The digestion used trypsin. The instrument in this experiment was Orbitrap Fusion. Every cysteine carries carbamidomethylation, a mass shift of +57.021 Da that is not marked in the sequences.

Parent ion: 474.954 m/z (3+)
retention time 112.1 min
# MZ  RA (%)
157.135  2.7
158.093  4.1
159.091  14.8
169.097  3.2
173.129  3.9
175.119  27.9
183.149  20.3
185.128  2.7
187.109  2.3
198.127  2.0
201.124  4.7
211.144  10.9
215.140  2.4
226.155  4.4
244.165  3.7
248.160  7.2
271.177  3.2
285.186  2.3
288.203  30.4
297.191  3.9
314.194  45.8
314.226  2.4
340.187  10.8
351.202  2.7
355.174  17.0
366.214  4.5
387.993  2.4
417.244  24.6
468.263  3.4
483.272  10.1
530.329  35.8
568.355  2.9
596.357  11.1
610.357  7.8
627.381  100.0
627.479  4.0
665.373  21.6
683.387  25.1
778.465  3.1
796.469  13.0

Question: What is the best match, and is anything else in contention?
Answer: KPAWISIPLELR [firm, 99%]

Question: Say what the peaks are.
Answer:
158.093 y1-NH3
159.091 immonium W
169.097 internal PA
173.129 internal IS-CO
175.119 y1
183.149 internal IP-CO
201.124 internal IS
211.144 internal IP
226.155 b2
271.177 y2-NH3
288.203 y2
297.191 b3
314.194 y5++
340.187 internal PLE
355.174 internal PAW
417.244 y3
468.263 internal PAWI
483.272 b4
530.329 y4
596.357 b5
610.357 y5-NH3
627.381 y5
665.373 b6-H2O
683.387 b6
778.465 b7-H2O
796.469 b7

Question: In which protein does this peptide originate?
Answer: PH adaption potassium efflux system protein PhaE (phaE, Q5LPF2, Ruegeria pomeroyi), residues 94 to 105.

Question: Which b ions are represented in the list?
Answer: b2, b3, b4, b5, b6 and b7.

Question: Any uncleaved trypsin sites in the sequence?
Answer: No, none.

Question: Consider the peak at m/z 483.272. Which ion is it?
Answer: That peak, m/z 483.272, is b4: the first 4 residues (KPAW), charge 1+.